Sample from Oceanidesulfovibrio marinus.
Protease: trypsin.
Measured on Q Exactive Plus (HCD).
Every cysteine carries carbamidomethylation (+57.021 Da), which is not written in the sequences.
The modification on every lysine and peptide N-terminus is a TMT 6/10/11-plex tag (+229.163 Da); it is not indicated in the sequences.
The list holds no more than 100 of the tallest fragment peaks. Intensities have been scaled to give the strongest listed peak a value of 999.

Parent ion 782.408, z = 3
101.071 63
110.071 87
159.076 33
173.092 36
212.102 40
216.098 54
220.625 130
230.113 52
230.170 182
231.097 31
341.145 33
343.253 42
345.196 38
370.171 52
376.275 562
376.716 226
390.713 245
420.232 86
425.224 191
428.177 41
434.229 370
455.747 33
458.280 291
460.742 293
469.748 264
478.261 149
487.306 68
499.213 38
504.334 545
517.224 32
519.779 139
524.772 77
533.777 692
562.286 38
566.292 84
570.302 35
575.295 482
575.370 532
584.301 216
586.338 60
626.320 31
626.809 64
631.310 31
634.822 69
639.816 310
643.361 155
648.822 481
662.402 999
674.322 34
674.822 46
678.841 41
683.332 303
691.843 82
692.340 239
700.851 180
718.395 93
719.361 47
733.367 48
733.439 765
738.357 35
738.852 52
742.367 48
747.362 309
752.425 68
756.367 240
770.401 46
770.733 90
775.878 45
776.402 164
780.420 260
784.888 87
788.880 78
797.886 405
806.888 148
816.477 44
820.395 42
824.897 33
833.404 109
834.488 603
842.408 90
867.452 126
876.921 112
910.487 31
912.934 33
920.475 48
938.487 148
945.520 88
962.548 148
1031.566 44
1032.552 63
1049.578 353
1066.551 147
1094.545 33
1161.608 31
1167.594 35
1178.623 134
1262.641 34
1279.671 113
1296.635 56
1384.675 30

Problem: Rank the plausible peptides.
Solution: LDQGHSAQTESQTASAQK (confidence 0.99)

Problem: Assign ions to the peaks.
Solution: Q immonium = 101.071 | H immonium = 110.071 | int SA = 159.076 | int TA = 173.092 | int QT-H2O = 212.102 | int SQ = 216.098 | int QT = 230.113 | tag ion = 230.170 | int TE = 231.097 | b1 = 343.253 | y1 = 376.275 | b5++ = 390.713 | b6-H2O++ = 425.224 | b6++ = 434.229 | b2 = 458.280 | b7-H2O++ = 460.742 | b7++ = 469.748 | y2-NH3 = 487.306 | y2 = 504.334 | b8-H2O++ = 524.772 | b8++ = 533.777 | b9-H2O++ = 575.295 | y3 = 575.370 | b9++ = 584.301 | b3 = 586.338 | b10-H2O++ = 639.816 | b4 = 643.361 | b10++ = 648.822 | y4 = 662.402 | b11-H2O++ = 683.332 | b11++ = 692.340 | y5 = 733.439 | b12-H2O++ = 747.362 | a5 = 752.425 | b12++ = 756.367 | prec-H2O+++ = 776.402 | b5 = 780.420 | b13-H2O++ = 797.886 | b13++ = 806.888 | y6-H2O = 816.477 | b14-H2O++ = 833.404 | y6 = 834.488 | b14++ = 842.408 | b6 = 867.452 | b15-H2O++ = 876.921 | a7 = 910.487 | b16-NH3++ = 912.934 | b7-H2O = 920.475 | b7 = 938.487 | y7-NH3 = 945.520 | y7 = 962.548 | y8-H2O = 1031.566 | y8-NH3 = 1032.552 | y8 = 1049.578 | b8 = 1066.551 | b9 = 1167.594 | y9 = 1178.623 | y10-NH3 = 1262.641 | y10 = 1279.671 | b10 = 1296.635

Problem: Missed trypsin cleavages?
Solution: No, none.